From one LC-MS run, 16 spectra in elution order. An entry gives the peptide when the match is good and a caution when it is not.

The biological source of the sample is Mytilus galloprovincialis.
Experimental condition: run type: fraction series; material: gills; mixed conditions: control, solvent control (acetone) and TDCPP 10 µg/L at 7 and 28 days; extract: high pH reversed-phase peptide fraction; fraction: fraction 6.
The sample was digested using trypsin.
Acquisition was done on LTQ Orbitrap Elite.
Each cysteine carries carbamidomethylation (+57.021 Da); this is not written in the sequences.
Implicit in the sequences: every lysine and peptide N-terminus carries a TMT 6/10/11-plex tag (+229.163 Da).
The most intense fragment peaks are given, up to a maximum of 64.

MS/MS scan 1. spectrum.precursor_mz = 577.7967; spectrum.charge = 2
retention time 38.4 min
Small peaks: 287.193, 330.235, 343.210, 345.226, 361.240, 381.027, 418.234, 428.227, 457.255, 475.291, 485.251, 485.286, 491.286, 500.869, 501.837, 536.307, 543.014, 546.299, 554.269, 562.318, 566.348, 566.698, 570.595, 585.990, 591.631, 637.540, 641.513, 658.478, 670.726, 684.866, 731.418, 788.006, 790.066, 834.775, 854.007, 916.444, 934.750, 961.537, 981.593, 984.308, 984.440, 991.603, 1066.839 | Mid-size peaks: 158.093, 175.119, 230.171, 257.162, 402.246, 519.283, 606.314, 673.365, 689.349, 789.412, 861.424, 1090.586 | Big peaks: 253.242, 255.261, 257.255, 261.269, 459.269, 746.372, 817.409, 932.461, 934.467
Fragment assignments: 158.093 = y1-NH3, 175.119 = y1, 230.171 = intact tag, 257.162 = y2-NH3, 287.193 = b1, 345.226 = y3, 402.246 = y4, 418.234 = b2, 485.286 = y5-CH4SO, 491.286 = a3, 519.283 = b3, 606.314 = b4, 673.365 = y7-CH4SO, 689.349 = b5-CH4SO, 746.372 = b6-CH4SO, 817.409 = b7-CH4SO
Proposed peptide: GMTSM(ox)GAVR
Match probability: 0.90
Competing matches: none in contention
PTMs: oxidation on M5
Neutral mass: 1153.579 Da

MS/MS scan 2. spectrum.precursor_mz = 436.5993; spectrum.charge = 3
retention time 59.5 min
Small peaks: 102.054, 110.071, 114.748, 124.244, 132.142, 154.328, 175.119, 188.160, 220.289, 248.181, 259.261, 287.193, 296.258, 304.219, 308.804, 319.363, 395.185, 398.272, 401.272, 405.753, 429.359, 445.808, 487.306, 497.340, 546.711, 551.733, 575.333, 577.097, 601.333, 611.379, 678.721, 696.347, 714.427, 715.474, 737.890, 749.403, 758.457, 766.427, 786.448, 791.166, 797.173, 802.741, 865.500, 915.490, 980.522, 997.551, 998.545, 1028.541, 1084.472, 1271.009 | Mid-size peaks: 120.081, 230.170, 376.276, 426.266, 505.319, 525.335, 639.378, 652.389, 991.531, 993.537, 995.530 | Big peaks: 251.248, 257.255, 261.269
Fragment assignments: 102.054 = imm E, 120.081 = imm F, 230.170 = intact tag, 287.193 = b1, 376.276 = y1, 426.266 = b2-NH3, 487.306 = y2-H2O, 505.319 = y2, 525.335 = b3-NH3, 639.378 = b4-NH3, 652.389 = y3, 749.403 = y4-NH3, 766.427 = y4, 786.448 = b5-NH3, 865.500 = y5, 915.490 = b6-NH3
Proposed peptide: GRVNFEK
Match probability: 0.99
Competing matches: none in contention
PTMs: only the fixed ones
Protein's organism: Mytilus galloprovincialis
Neutral mass: 1306.776 Da

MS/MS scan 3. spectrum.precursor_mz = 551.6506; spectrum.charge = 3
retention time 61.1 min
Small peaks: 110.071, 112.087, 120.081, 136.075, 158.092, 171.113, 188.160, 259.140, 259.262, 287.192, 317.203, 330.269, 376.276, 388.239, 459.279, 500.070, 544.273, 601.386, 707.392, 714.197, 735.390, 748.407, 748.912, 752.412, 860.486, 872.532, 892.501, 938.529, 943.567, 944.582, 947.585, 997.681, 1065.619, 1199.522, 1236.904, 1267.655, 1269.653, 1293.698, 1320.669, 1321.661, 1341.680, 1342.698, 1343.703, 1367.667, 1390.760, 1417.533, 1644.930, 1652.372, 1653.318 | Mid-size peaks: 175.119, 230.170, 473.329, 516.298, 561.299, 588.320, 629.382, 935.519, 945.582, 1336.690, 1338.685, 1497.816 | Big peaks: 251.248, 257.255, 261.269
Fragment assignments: 112.087 = imm R-NH3, 120.081 = imm F, 158.092 = y1-NH3, 175.119 = y1, 230.170 = intact tag, 259.140 = y2-NH3, 287.192 = b1, 388.239 = b2, 459.279 = b3, 544.273 = y5-NH3, 561.299 = y5, 588.320 = b4, 707.392 = a5, 735.390 = b5, 1065.619 = y7
Proposed peptide: GTAEFKPTSTR
Match probability: 0.90
Competing matches: none in contention
PTMs: only the fixed ones
Protein's organism: Mytilus galloprovincialis
Neutral mass: 1651.930 Da

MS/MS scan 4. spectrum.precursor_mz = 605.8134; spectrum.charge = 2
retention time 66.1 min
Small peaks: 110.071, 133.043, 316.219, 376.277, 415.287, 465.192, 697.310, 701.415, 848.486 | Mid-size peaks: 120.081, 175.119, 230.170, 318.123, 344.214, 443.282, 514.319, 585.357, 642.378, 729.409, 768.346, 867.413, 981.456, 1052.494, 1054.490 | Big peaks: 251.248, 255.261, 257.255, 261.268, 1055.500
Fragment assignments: 120.081 = imm F, 133.043 = imm C(cam), 175.119 = y1, 230.170 = intact tag, 316.219 = a1, 318.123 = y2-NH3, 344.214 = b1, 415.287 = a2, 443.282 = b2, 465.192 = y3-NH3, 514.319 = b3, 585.357 = b4, 642.378 = b5, 697.310 = y6, 701.415 = a6, 729.409 = b6, 768.346 = y7, 867.413 = y8
Proposed peptide: NVAAGSFCR
Match probability: 0.99
Competing matches: none in contention
PTMs: only the fixed ones
Protein's organism: Mytilus galloprovincialis
Neutral mass: 1209.612 Da

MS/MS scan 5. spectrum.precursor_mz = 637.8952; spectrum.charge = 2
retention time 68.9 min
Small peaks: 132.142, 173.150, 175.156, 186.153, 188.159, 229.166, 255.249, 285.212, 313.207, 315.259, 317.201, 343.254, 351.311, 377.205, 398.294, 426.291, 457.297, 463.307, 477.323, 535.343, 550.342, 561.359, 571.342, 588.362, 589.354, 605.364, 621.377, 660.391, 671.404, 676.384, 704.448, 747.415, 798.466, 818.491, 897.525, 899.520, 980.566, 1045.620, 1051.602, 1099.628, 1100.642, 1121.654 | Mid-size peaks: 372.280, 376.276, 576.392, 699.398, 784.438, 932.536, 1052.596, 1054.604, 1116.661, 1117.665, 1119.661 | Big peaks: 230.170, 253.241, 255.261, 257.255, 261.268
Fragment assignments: 230.170 = intact tag, 315.259 = a1, 343.254 = b1, 376.276 = y1, 457.297 = b2, 477.323 = y2, 571.342 = b3, 576.392 = y3, 671.404 = a4, 699.398 = b4, 704.448 = y4, 798.466 = b5, 818.491 = y5, 899.520 = b6, 932.536 = y6
Proposed peptide: LNNQVTK
Match probability: 0.90
Competing matches: none in contention
PTMs: only the fixed ones
Protein's organism: Mytilus galloprovincialis
Neutral mass: 1273.776 Da

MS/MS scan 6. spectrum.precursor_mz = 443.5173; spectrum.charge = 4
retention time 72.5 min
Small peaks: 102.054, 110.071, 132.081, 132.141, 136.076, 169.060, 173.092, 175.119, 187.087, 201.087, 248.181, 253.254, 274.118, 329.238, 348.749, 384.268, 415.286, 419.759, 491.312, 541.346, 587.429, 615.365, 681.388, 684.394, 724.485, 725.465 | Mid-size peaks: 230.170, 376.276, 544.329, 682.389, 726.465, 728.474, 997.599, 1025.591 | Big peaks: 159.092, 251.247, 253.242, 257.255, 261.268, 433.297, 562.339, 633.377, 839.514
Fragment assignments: 102.054 = imm E, 110.071 = imm H, 159.092 = imm W, 173.092 = int. AE-CO, 201.087 = int. AE, 230.170 = intact tag, 376.276 = y1, 415.286 = y2-H2O, 433.297 = y2, 544.329 = y3-H2O, 562.339 = y3, 587.429 = b1, 615.365 = y4-H2O, 633.377 = y4, 724.485 = b2, 839.514 = b3, 997.599 = a4, 1025.591 = b4
Proposed peptide: KHDWIAEGK
Match probability: 0.99
Competing matches: none in contention
PTMs: only the fixed ones
Protein's organism: Mytilus galloprovincialis
Neutral mass: 1770.040 Da

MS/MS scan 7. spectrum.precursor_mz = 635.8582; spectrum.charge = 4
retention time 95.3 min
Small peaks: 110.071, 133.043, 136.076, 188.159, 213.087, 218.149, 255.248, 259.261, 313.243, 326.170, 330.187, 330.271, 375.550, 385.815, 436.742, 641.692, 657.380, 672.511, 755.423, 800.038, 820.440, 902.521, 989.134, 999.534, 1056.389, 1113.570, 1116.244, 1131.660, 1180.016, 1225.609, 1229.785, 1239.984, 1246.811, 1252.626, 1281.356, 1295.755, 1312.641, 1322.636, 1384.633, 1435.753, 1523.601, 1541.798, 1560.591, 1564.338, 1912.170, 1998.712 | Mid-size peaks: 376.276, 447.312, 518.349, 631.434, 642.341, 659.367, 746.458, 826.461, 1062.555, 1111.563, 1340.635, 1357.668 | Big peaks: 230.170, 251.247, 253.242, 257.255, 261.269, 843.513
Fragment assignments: 133.043 = imm C(cam), 136.076 = imm Y, 230.170 = intact tag, 326.170 = int. PDL, 330.187 = b4++, 376.276 = y1, 447.312 = y2, 518.349 = y3, 631.434 = y4, 642.341 = b4-NH3, 657.380 = int. SKPD, 659.367 = b4, 746.458 = y5, 755.423 = b5-NH3, 826.461 = b6-NH3, 843.513 = y6, 1322.636 = b10-H2O, 1340.635 = b10
Proposed peptide: RTGDIASCYSKPDLAAK
Match probability: 0.99
Competing matches: none in contention
PTMs: only the fixed ones
Protein's organism: Mytilus galloprovincialis
Neutral mass: 2539.404 Da

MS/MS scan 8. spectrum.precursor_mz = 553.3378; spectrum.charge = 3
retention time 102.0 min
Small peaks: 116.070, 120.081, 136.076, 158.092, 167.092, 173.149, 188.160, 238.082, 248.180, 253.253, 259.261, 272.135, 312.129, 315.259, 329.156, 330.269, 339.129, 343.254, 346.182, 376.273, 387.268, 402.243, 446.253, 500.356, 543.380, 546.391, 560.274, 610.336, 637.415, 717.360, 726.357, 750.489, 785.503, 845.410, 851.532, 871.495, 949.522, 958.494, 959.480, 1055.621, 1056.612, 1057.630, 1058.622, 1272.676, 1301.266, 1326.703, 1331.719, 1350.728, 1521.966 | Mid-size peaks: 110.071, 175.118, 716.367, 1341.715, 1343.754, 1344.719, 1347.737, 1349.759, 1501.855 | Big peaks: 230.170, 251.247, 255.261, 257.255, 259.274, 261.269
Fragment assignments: 158.092 = y1-NH3, 175.118 = y1, 230.170 = intact tag, 272.135 = y2-NH3, 315.259 = a1, 329.156 = y3-NH3, 343.254 = b1, 346.182 = y3, 560.274 = y5, 716.367 = y7, 845.410 = y8, 958.494 = y9
Proposed peptide: LKLEGVDVGNR
Match probability: 0.90
Competing matches: none in contention
PTMs: only the fixed ones
Protein's organism: Mytilus galloprovincialis
Neutral mass: 1656.992 Da

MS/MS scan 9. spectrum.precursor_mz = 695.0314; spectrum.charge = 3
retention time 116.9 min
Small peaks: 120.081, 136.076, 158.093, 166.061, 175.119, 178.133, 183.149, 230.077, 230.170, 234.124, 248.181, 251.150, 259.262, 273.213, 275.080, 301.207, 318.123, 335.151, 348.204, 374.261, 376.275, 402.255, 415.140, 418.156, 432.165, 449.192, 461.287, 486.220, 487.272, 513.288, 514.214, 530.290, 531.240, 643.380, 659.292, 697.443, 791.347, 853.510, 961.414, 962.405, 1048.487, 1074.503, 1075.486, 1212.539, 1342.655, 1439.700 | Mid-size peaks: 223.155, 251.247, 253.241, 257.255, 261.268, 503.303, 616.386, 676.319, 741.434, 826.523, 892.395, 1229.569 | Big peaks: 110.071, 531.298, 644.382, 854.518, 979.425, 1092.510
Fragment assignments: 110.071 = imm H, 158.093 = y1-NH3, 175.119 = y1, 223.155 = int. LH-CO, 230.077 = int. DN, 230.170 = intact tag, 251.150 = int. LH, 273.213 = a1, 275.080 = int. NC, 301.207 = b1, 318.123 = y2-NH3, 335.151 = y2, 348.204 = int. PLH, 374.261 = a2, 402.255 = b2, 418.156 = int. STDN, 432.165 = y3-NH3, 449.192 = y3, 461.287 = int. IPLH, 503.303 = a3, 513.288 = b3-H2O, 531.298 = b3, 616.386 = a4, 644.382 = b4, 659.292 = y5-NH3, 676.319 = y5, 741.434 = b5, 791.347 = y6, 826.523 = a6, 854.518 = b6, 892.395 = y7, 961.414 = y8-H2O, 962.405 = y8-NH3, 979.425 = y8, 1074.503 = y9-H2O, 1075.486 = y9-NH3, 1092.510 = y9, 1212.539 = y10-NH3, 1229.569 = y10, 1342.655 = y11, 1439.700 = y12
Proposed peptide: ATEIPLHISTDNLNCR
Match probability: 0.99
Competing matches: none in contention
PTMs: only the fixed ones
Protein's organism: Mytilus galloprovincialis
Neutral mass: 2082.072 Da

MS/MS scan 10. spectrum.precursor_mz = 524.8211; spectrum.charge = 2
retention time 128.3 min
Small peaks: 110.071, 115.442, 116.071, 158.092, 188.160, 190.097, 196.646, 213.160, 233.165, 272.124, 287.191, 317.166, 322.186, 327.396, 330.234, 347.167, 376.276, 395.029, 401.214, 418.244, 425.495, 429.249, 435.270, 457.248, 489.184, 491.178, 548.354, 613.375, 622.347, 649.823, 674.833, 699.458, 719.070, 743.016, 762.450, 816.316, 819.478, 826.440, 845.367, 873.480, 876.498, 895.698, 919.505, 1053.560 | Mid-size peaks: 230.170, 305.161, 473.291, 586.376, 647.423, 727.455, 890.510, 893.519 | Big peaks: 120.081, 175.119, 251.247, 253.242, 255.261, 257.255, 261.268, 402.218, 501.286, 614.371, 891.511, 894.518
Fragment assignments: 120.081 = imm F, 158.092 = y1-NH3, 175.119 = y1, 230.170 = intact tag, 287.191 = b1, 305.161 = y2-NH3, 322.186 = y2, 402.218 = b2, 418.244 = y3-NH3, 435.270 = y3, 473.291 = a3, 501.286 = b3, 548.354 = y4, 586.376 = a4, 614.371 = b4, 647.423 = y5, 699.458 = a5, 727.455 = b5, 762.450 = y6
Proposed peptide: GDVLLFR
Match probability: 0.98
Competing matches: none in contention
PTMs: only the fixed ones
Neutral mass: 1047.628 Da

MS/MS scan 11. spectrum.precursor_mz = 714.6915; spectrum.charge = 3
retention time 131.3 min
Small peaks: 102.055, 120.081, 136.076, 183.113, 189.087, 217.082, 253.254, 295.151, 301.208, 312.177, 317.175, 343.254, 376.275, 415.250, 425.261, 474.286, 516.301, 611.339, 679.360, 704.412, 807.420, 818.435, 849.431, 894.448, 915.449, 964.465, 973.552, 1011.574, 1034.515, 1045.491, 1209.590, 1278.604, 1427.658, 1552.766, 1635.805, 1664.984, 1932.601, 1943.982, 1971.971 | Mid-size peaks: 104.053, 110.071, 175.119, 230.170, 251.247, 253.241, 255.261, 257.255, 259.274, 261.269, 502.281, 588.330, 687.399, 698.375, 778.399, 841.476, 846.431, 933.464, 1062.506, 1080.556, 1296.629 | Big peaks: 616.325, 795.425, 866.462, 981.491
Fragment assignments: 102.055 = imm E, 104.053 = imm M, 110.071 = imm H, 175.119 = y1, 189.087 = int. SE-CO, 217.082 = int. SE, 230.170 = intact tag, 295.151 = y2-NH3, 301.208 = b1, 312.177 = y2, 415.250 = b2, 425.261 = y3, 474.286 = a3, 502.281 = b3, 588.330 = a4, 611.339 = y4, 616.325 = b4, 698.375 = y5, 778.399 = y6-NH3, 795.425 = y6, 818.435 = a6, 846.431 = b6, 849.431 = y7-NH3, 866.462 = y7, 915.449 = b7-H2O, 933.464 = b7, 964.465 = y8-NH3, 981.491 = y8, 1034.515 = a8, 1062.506 = b8, 1080.556 = y9, 1209.590 = y10, 1296.629 = y11, 1427.658 = y12
Proposed peptide: ANSNVMSEVDAPSWLHR
Match probability: 0.99
Competing matches: none in contention
PTMs: only the fixed ones
Neutral mass: 2141.053 Da

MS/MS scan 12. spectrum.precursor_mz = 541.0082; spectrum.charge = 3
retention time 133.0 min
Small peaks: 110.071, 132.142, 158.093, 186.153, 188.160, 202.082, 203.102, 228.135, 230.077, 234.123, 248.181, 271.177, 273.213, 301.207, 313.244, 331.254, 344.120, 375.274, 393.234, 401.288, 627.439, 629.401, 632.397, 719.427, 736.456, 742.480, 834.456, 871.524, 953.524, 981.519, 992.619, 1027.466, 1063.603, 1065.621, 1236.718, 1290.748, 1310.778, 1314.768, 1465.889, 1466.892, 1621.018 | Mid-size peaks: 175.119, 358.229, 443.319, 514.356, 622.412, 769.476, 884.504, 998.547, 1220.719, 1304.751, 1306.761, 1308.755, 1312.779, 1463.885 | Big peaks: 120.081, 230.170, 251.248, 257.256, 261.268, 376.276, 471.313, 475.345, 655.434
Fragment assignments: 158.093 = y1-NH3, 175.119 = y1, 230.170 = intact tag, 271.177 = y2-NH3, 393.234 = b1, 401.288 = y3, 629.401 = y5, 742.480 = y6, 871.524 = y7, 992.619 = b4, 1220.719 = b6, 1621.018 = precursor
Proposed peptide: YKELVEIIR
Match probability: 0.90
Competing matches: none in contention
PTMs: only the fixed ones
Protein's organism: Mytilus galloprovincialis
Neutral mass: 1620.003 Da
Probably co-isolated: AGIALNDNFVK, charge 3, m/z 540.66; its peaks: 358.229 = b2, 376.276 = y1, 471.313 = b3, 475.345 = y2, 622.412 = y3, 655.434 = b5, 736.456 = y4, 769.476 = b6, 884.504 = b7, 998.547 = b8

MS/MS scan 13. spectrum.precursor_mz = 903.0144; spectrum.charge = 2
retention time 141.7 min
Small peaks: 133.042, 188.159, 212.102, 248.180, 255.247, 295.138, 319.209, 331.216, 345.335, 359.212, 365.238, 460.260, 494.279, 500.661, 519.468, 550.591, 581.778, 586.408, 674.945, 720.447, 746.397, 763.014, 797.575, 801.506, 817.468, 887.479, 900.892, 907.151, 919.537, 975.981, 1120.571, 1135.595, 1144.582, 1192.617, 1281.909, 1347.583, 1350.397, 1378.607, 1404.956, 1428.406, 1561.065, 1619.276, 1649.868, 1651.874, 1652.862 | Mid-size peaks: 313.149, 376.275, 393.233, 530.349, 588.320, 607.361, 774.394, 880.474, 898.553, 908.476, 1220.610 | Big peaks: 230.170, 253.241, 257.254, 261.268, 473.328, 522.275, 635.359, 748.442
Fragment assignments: 230.170 = intact tag, 331.216 = a1, 359.212 = b1, 376.275 = y1, 460.260 = b2, 530.349 = y3, 588.320 = b3, 746.397 = a4, 774.394 = b4, 887.479 = b5, 1144.582 = b8-H2O
Proposed peptide: ETQWLSSTIPGK
Match probability: 0.80
Competing matches: ETQWLSSTIGPK [0.10]
The peaks leave doubt about the order of one residue pair.
Neutral mass: 1804.014 Da
Probably co-isolated: YEILCPNTIPK, charge 2, m/z 903.52; its peaks: 473.328 = y2, 522.275 = b2, 586.408 = y3, 635.359 = b3, 748.442 = b4, 801.506 = y5, 898.553 = y6, 908.476 = b5, 1220.610 = b8

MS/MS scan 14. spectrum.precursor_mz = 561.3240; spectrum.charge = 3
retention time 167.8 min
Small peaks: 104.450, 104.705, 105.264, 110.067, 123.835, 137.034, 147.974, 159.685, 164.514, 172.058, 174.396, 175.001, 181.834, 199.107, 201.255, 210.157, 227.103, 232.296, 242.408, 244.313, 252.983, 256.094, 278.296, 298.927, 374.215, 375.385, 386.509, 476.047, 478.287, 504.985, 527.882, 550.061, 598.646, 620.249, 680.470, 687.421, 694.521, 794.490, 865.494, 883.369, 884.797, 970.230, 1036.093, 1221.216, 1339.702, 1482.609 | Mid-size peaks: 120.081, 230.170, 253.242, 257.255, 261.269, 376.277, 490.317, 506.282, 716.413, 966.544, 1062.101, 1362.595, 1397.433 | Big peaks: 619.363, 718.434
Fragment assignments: 120.081 = imm F, 199.107 = int. TP, 227.103 = int. PE, 230.170 = intact tag, 376.277 = y1, 478.287 = a2, 490.317 = y3, 506.282 = b2, 619.363 = b3, 716.413 = y5, 718.434 = b4, 865.494 = b5, 966.544 = b6
Proposed peptide: FELVFTPEGGK
Match probability: 0.99
Competing matches: none in contention
PTMs: only the fixed ones
Neutral mass: 1680.950 Da

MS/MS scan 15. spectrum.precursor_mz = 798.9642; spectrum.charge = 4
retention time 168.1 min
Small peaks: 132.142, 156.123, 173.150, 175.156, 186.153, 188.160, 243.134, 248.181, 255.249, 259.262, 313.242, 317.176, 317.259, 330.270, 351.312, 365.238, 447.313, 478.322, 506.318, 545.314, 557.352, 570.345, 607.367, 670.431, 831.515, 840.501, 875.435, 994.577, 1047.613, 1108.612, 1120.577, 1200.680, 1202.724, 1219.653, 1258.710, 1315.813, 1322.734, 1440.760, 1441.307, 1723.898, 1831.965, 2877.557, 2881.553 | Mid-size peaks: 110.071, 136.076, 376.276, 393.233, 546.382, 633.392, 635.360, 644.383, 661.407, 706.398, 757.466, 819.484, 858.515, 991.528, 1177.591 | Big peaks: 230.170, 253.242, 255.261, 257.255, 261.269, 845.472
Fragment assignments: 136.076 = imm Y, 230.170 = intact tag, 365.238 = a1, 376.276 = y1, 393.233 = b1, 447.313 = y2, 478.322 = a2, 506.318 = b2, 570.345 = int. KPD, 607.367 = a3, 633.392 = y3, 635.360 = b3, 706.398 = b4, 819.484 = b5, 845.472 = y5, 991.528 = b7, 1177.591 = b9, 1202.724 = y6, 1315.813 = y7
Proposed peptide: YLEALGDADKTIEIKPDWAK
Match probability: 0.99
Competing matches: none in contention
PTMs: only the fixed ones
Protein's organism: Mytilus galloprovincialis
Neutral mass: 3191.828 Da

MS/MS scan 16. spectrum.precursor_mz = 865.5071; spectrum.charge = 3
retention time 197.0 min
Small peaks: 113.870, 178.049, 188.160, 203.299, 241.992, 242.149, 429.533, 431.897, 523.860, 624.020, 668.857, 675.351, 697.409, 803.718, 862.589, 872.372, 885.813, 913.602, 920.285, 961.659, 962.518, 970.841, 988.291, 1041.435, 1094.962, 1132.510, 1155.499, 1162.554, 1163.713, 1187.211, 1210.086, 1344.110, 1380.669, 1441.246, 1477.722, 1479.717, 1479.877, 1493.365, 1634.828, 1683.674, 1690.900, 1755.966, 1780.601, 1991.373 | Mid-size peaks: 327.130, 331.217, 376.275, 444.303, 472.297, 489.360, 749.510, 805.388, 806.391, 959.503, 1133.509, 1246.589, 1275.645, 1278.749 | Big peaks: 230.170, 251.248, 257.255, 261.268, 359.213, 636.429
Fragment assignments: 230.170 = intact tag, 331.217 = a1, 359.213 = b1, 376.275 = y1, 444.303 = a2, 472.297 = b2, 489.360 = y2, 636.429 = y3, 675.351 = int. DKDS, 697.409 = b4, 749.510 = y4, 862.589 = y5, 959.503 = b6, 961.659 = y6, 1163.713 = y8, 1278.749 = y9
Proposed peptide: ELPQFDKDSDVLIFLK
Match probability: 0.99
Competing matches: none in contention
PTMs: only the fixed ones
Protein's organism: Mytilus galloprovincialis
Neutral mass: 2593.499 Da